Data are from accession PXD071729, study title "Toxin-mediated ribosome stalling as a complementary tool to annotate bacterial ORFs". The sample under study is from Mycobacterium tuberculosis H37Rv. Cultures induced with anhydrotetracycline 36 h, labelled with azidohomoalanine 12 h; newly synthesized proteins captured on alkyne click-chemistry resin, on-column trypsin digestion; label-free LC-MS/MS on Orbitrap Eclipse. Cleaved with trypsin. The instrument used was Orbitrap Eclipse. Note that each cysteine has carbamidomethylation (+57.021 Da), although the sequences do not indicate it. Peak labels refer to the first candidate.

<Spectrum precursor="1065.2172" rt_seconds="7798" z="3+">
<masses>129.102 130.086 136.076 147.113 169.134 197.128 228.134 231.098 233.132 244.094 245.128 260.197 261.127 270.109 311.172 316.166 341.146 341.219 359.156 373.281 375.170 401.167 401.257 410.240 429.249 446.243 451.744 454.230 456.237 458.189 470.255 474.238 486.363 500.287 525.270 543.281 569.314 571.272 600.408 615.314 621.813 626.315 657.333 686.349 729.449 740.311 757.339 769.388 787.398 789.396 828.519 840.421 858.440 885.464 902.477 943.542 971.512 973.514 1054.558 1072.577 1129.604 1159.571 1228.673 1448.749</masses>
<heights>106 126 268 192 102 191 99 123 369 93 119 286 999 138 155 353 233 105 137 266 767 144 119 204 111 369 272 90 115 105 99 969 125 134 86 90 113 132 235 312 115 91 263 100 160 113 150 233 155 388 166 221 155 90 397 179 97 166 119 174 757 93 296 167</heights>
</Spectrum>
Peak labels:
  129.102 y1-H2O
  130.086 y1-NH3
  136.076 immonium Y
  147.113 y1
  197.128 b2-CH4SO
  228.134 int(LN)
  231.098 int(TE)
  233.132 a2
  244.094 int(EN)
  245.128 int(PF)
  260.197 y2
  261.127 b2
  311.172 b3-CH4SO
  316.166 int(PFA)
  341.219 int(NIL)
  359.156 int(ADAT)
  373.281 y3
  375.170 b3
  401.167 int(VGED)
  410.240 b4-CH4SO
  429.249 int(PFAI)
  446.243 a4
  458.189 int(DVEN)
  474.238 b4
  486.363 y4
  500.287 int(PFAIA)
  600.408 y5
  615.314 int(PFAIAD)
  729.449 y6
  789.396 b7
  828.519 y7
  885.464 b8-NH3
  902.477 b8
  943.542 y8
  973.514 b9
  1054.558 y9-H2O
  1072.577 y9
  1129.604 y10
  1159.571 b11
  1228.673 y11
  1448.749 y13
Candidates, best first: {"M[+15.9949]LNVPFAIADATALTEAGYVGEDVENILLK": "99%"}
Calculated mass: 3192.6264 Da
Precursor mass error: +1.0 ppm
Intensity explained: 76%
Bonds covered: 19 of 29
Protein match: ATP-dependent Clp protease ATP-binding subunit ClpX (clpX, P9WPB9)
Measured neutral mass: 3192.630 Da
Order taken from the database: M1-L2, P5-A7, D10-A11, T12-A17, G18-Y19